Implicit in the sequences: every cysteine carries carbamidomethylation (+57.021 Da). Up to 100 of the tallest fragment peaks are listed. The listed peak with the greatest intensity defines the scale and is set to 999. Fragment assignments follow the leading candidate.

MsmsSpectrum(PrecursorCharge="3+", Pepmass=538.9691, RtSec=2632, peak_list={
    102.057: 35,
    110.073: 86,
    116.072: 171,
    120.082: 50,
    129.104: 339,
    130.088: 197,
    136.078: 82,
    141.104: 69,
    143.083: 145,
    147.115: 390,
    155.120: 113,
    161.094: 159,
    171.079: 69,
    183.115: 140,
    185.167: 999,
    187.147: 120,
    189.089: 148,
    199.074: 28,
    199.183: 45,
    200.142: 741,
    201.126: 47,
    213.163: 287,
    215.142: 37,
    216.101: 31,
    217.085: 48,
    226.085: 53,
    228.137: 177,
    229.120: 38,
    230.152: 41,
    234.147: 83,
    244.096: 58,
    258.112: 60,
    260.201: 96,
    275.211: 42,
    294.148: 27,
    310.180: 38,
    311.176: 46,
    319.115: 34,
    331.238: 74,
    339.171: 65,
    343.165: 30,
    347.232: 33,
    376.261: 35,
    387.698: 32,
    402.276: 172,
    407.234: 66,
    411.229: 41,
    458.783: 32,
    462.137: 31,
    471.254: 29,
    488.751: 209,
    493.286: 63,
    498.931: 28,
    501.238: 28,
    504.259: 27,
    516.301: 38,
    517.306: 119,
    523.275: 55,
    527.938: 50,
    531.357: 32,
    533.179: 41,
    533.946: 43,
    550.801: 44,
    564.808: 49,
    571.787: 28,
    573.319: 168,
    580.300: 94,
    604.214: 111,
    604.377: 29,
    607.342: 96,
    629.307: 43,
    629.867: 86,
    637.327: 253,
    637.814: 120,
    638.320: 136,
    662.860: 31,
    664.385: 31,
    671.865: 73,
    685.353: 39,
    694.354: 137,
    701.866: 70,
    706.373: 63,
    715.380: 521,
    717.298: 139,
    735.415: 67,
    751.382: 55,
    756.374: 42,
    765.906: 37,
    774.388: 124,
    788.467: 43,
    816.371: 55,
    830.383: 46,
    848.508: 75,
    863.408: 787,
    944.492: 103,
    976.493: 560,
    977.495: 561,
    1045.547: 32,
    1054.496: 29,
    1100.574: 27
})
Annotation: 147.12 (y1); 234.15 (y2); 347.23 (y3); 531.36 (y5); 788.47 (y7); 458.78 (y8^2+); 516.30 (y9^2+); 573.32 (y10^2+); 629.87 (y11^2+); 244.10 (b2); 129.10 (y1-H2O); 130.09 (y1-NH3); 564.81 (y10-NH3^2+); 226.09 (b2-H2O); 339.17 (b3-H2O); 102.06 (a1); 216.10 (a2)
Best hit: ENLINDKEQALLSK
Confidence: 0.90
Competing matches: n/a
Modified residues: none
Chemical formula: C69H119N19O25
Theoretical neutral mass: 1613.8625 Da
Precursor mass error: +14.2 ppm
Explained intensity: 15%
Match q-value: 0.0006
Protein match: DNA polymerase I (polA, A0AAW9K2K1)
Residues: 234-247
Organism: Carnobacterium maltaromaticum
Observed mass: 1613.885 Da
Order not fixed by the main ion series: E1-N2, E8-Q9, A10-L11
Further peaks fit a co-eluting peptide: NILDNTGIHPETYK, charge 3, m/z 538.95; its peaks: 228.14 (b2); 310.18 (y2); 411.23 (y3); 637.33 (y5); 774.39 (y6); 944.49 (y8); 1045.55 (y9)

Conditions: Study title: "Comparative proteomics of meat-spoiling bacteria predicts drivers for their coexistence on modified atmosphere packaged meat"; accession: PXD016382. The sample: material: bacterial cells; medium: meat simulation medium; time: exponential growth phase. Digestion of the proteins employed trypsin. Run on Q Exactive HF-X, fragmented with HCD.